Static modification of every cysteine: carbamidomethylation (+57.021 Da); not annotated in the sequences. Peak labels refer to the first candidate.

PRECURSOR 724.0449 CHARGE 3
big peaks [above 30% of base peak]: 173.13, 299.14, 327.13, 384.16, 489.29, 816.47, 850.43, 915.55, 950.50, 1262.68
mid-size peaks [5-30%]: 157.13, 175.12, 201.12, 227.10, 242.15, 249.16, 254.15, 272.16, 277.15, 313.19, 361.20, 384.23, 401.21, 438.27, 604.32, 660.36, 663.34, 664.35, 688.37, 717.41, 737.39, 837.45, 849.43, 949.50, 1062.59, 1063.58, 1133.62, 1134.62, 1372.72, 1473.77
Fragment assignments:
489.29  y3 +WRK
604.32  y4 +D
717.41  y5 +I
816.47  y6 +V
915.55  y7 +V
1372.72  y11
1473.77  y12 +T
737.39  y12^2+
837.45  y14^2+ +TV
327.13  b2 +YY
384.16  b3 +G
299.14  a2
173.13  internal TV-CO
201.12  internal TV
Peptide call: YYGITVTDDNLVVIDWRK (confidence 99%)
Molecular formula: C100H152N24O30
Monoisotopic mass: 2169.1106 Da
Mass error: +1.0 ppm
Matched intensity: 50%
Precursor neutral mass: 2169.113 Da
Order not fixed by the main ion series: T5-V6, D8-L11, W16-K18
Likely also present: AIGAALVWYVPER (2+), giving y1 175.12, b3 242.15, b4 313.19, b5 384.23, y3 401.21, y6 849.43

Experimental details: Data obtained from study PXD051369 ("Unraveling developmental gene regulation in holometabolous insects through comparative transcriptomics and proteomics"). The sample comes from Bombyx mori. Conditions of this sample: material: whole animal; time: pupa, day 3 post-pupation; stage: pupa. The enzyme used for digestion was trypsin. The mass spectrometer used was Orbitrap Exploris 480, with HCD as the fragmentation method.